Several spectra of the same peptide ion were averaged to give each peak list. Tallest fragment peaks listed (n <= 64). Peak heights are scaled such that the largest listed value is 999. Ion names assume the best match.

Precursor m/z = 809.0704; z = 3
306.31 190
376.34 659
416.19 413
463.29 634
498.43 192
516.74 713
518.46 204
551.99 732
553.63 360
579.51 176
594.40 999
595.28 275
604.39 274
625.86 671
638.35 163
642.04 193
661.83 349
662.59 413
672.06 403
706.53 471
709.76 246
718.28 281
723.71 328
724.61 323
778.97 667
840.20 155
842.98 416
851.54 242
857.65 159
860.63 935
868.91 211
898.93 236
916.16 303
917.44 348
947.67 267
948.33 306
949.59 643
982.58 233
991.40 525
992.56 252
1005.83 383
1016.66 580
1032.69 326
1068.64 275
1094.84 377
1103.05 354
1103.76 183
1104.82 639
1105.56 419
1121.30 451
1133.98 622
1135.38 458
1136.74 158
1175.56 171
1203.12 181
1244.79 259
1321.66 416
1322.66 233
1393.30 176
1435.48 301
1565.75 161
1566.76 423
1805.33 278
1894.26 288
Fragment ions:
y1 +K[TMT6plex]: 376.34
y2 +S: 463.29
y3 +M: 594.40
y4 +E: 723.71
y5 +H: 860.63
y6 +M: 991.40
y7 +I: 1104.82
y8 +A: 1175.56
y13++: 868.91
y15++ +C[Carbamidomethyl]L: 1005.83
b2 +[TMT6plex]-AD: 416.19
b7: 1032.69
b8 +A: 1103.76
b9++ +F: 625.86
b10 +A: 1321.66
b11++ +I: 718.28
b12 +M: 1565.75
y8-H2O++: 579.51
b13-H2O++: 842.98
b16-H2O++: 1016.66
y3 iso1: 595.28
y6 iso1: 992.56
Candidates:
* [TMT6plex]-ADC[Carbamidomethyl]LDDLAFAIMHEMSK[TMT6plex] (0.99)
Modified residues: a TMT 6/10/11-plex tag on the N-terminus, carbamidomethylation on C3 and a TMT 6/10/11-plex tag on K17; Chemical formula: C99[13C]8H171N23[15N]2O32S3; Bond coverage: 12 of 16; Residues whose order the peaks leave open: A1-D2, C3-L4, D5-L7

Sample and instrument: This one is from Zea mays. Ion dissociation was performed by CID. The fragment scans are low resolution (about ±0.5 m/z).